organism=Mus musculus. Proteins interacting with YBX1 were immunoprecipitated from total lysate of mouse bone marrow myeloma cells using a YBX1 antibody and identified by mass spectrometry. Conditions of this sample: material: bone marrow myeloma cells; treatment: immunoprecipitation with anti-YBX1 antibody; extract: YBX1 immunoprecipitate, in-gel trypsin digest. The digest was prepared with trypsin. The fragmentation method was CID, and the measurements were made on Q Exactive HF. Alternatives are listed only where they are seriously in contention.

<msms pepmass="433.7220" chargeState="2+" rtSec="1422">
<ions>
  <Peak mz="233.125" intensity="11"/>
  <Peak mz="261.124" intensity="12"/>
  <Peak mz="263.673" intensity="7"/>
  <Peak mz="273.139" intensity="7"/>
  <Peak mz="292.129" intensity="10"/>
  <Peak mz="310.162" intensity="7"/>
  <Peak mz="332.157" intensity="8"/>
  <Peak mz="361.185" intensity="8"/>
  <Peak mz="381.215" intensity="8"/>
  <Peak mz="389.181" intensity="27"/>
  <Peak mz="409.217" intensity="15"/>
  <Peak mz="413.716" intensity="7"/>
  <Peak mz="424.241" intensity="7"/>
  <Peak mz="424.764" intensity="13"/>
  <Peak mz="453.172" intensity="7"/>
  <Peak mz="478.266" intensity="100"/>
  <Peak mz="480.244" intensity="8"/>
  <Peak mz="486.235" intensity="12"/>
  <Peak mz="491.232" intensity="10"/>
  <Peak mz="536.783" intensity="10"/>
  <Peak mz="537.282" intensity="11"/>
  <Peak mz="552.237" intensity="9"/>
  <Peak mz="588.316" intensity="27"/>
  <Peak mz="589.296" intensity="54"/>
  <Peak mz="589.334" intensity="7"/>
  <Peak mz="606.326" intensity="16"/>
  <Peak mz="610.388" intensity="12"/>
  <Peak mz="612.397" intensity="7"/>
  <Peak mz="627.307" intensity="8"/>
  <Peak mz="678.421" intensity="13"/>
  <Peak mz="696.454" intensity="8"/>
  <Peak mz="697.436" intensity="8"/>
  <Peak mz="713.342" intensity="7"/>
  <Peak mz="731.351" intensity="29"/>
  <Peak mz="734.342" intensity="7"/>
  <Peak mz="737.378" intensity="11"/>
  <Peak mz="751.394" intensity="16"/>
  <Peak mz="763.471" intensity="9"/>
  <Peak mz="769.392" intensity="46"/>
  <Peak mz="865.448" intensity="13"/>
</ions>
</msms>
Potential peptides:
1) PYQPFSK [95%]
PTMs: none
Chemical formula: C42H59N9O11
Calculated monoisotopic mass: 865.4334 Da
Mass error: -4.6 ppm
Bonds covered: 4 of 6
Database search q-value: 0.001
Species: Mus musculus
Peptide ends: one end was not made by the enzyme
Matched peaks: b2 (261.124) | YQ internal (292.129) | a3 (361.185) | y3 (381.215) | b3 (389.181) | y4 (478.266) | b4 (486.235) | y5-H2O (588.316) | y5-NH3 (589.296) | y5 (606.326) | y6 (769.392)